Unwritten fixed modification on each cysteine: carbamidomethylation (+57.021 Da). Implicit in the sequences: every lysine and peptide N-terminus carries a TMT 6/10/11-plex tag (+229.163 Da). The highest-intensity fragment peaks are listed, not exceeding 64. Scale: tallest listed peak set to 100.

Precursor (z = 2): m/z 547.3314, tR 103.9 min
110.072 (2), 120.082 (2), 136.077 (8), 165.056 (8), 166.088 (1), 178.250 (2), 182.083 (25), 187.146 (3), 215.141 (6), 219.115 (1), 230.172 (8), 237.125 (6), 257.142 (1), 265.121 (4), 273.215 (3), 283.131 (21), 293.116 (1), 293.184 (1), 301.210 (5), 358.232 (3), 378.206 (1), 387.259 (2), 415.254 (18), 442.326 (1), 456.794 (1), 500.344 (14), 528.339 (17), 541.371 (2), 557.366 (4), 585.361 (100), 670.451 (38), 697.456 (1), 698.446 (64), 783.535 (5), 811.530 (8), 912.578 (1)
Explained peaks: y1 +Y = 182.083; y2 +T = 283.131; b1 +A = 301.210; b2 +G = 358.232; b3 +G = 415.254; b4 +I = 528.339; b5 +G = 585.361; b6 +L = 698.446; b7 +I = 811.530; b8 +T = 912.578; y2-H2O = 265.121; y3-H2O = 378.206; a1 = 273.215; a3 = 387.259; a4 = 500.344; a5 = 557.366; a6 = 670.451; a7 = 783.535; int IT-CO = 187.146; int IT = 215.141; immonium Y = 136.077; intact tag = 230.172
Candidates: {"AGGIGLITY": "high, 99%"}
Modifications: only the fixed ones | Calculated monoisotopic mass: 1092.6382 Da | Intensity explained: 92% | Backbone bonds with an ion: 8 of 8 | Protein's organism: Desulfitobacterium hafniense | Peptide ends: one end was not made by the enzyme | Order not fixed by the main ion series: none

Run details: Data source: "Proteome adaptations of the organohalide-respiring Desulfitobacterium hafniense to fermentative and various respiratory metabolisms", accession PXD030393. This one is from Desulfitobacterium hafniense DCB-2. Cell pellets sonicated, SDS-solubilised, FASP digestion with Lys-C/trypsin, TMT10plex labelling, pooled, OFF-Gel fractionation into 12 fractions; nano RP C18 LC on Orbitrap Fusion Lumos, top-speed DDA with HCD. The sample: strain: DCB-2; material: cells; extract: OFF-Gel peptide fraction; fraction: 05. enzyme=trypsin. How were the spectra acquired? On Orbitrap Fusion Lumos, using HCD.